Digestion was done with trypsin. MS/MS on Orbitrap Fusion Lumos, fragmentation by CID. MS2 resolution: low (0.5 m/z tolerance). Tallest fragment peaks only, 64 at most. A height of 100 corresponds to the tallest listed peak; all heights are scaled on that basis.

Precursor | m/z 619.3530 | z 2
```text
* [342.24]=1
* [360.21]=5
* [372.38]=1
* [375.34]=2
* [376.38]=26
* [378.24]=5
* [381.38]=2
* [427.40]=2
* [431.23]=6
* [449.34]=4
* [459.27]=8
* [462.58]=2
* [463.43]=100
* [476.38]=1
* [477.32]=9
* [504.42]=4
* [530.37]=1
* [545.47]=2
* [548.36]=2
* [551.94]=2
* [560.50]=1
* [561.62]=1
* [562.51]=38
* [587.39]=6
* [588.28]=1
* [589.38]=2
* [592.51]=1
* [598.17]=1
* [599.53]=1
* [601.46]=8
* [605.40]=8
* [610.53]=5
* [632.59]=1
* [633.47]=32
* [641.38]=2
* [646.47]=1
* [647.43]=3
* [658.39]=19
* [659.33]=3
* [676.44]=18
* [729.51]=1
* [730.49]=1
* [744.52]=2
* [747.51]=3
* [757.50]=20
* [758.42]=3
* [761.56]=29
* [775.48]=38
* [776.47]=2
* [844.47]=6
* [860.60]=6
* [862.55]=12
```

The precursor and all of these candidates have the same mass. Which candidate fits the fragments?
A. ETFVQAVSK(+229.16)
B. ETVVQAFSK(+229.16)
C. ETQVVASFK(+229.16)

Option A: ETFVQAVSK(+229.16). b and y ions matched: 15 for A, 6 for B and 4 for C.

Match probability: 0.99
Peak identities: 360.21 is b3-18, 376.38 is y1, 378.24 is b3, 449.34 is a4, 459.27 is b4-18, 463.43 is y2, 477.32 is b4, 504.42 is y7^2+, 545.47 is y3-17, 562.51 is y3, 587.39 is b5-18, 605.40 is b5, 610.53 is precursor-18^2+, 633.47 is y4, 658.39 is b6-18, 676.44 is b6, 744.52 is y5-17, 747.51 is a7, 757.50 is b7-18, 761.56 is y5, 775.48 is b7, 776.47 is b7 13C, 844.47 is b8-18, 860.60 is y6, 862.55 is b8